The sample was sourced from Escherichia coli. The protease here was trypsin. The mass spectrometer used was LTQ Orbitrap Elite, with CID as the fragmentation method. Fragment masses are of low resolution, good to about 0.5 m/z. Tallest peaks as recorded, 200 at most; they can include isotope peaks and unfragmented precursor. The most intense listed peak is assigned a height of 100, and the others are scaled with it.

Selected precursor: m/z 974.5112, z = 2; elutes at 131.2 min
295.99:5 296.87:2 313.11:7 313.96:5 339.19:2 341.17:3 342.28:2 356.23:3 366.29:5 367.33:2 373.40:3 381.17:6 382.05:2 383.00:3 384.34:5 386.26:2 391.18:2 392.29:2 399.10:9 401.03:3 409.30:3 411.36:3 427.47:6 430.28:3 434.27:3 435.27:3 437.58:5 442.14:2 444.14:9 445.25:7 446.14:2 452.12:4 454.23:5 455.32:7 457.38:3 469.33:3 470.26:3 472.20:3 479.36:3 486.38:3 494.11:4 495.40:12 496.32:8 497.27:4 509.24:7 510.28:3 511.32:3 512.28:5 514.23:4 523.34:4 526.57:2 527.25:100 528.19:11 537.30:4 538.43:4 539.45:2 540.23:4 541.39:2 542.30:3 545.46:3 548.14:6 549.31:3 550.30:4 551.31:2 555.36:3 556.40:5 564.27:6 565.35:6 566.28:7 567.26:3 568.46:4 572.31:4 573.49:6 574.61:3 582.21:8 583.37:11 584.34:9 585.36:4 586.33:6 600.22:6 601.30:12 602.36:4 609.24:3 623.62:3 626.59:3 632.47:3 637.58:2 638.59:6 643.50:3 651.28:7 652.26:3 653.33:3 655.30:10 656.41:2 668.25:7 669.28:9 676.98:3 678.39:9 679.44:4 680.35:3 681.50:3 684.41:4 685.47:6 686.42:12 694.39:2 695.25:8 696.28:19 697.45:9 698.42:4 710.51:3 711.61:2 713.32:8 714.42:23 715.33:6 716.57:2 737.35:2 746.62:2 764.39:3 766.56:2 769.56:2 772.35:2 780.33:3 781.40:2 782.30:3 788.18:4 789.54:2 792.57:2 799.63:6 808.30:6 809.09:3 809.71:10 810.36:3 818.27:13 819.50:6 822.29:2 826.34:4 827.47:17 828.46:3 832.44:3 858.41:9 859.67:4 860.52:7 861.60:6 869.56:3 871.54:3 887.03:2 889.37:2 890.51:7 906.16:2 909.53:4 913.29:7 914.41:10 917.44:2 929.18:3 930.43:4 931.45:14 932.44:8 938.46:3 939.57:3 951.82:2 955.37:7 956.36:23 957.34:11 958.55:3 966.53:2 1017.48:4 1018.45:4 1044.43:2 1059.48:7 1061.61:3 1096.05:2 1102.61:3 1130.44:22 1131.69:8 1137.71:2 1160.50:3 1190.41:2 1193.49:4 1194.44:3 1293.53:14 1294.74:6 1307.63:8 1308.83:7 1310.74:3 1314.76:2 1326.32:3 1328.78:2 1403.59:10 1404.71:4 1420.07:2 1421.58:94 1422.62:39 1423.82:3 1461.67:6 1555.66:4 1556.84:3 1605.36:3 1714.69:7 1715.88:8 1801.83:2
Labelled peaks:
527.25 y5
655.30 y6 +Q
818.27 y7 +Y
931.45 y8 +I
1059.48 y9 +Q
1160.50 y10 +T
1307.63 y11 +F
889.37 b8
1017.48 b9 +Q
1130.44 b10 +I
1293.53 b11 +Y
1421.58 b12 +Q
1714.69 b15 +PPV
1801.83 b16 +S
509.24 y5-H2O
914.41 y8-NH3
1403.59 b12-H2O
528.19 y5 isotope
656.41 y6 isotope
932.44 y8 isotope
1308.83 y11 isotope
1404.71 b12-H2O isotope
1422.62 b12 isotope
1715.88 b15 isotope
Peptide: DLPSEVFTQIYQPPVSK (0.98)
Modifications: none | Chemical formula: C90H138N20O28 | Theoretical neutral mass: 1946.9989 Da | Mass error: +4.6 ppm | Matched intensity: 33% | Cleavages seen: 9 of 16 | Source protein: Uncharacterized protein YejA (yejA, P33913) | Measured neutral mass: 1947.008 Da